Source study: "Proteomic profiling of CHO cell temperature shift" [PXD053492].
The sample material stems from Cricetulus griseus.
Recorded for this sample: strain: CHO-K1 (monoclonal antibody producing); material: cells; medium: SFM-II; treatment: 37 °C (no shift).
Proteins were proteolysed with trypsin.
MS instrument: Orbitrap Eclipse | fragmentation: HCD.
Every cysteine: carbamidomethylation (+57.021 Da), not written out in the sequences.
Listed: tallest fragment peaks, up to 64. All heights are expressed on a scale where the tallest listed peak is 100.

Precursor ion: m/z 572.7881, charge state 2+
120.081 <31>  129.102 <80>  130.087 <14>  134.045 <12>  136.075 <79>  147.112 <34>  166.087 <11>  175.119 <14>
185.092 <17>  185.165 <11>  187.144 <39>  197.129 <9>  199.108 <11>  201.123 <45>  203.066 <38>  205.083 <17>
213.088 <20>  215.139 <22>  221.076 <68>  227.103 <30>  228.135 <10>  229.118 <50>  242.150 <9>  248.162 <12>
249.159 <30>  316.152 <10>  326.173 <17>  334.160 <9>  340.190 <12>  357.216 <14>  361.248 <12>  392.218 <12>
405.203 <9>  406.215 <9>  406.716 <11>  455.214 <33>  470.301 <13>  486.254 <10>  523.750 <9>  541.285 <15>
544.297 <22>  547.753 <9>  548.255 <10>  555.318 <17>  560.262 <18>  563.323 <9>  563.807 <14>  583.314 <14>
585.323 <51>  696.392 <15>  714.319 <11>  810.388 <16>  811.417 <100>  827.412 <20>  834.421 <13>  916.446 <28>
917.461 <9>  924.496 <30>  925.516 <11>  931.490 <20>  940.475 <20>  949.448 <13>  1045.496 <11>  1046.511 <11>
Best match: VEKLDPELDS
Conf.: very high, 99%
Mods: none; Elemental formula: C49H81N11O20; Monoisotopic mass: 1143.5659 Da; Matched intensity: 40%; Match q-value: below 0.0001; Neutral mass: 1143.562 Da
Peak assignments: 201.123: a2, 203.066: y2-H2O, 221.076: y2, 229.118: b2, 316.152: y3-H2O, 326.173: internal-LDP, 334.160: y3, 340.190: b3-NH3, 357.216: b3, 406.215: b7^2, 455.214: internal-LDPE, 470.301: b4, 486.254: internal-EKLD, 560.262: y5, 585.323: b5, 811.417: b7, 916.446: y8, 924.496: b8, 1045.496: y9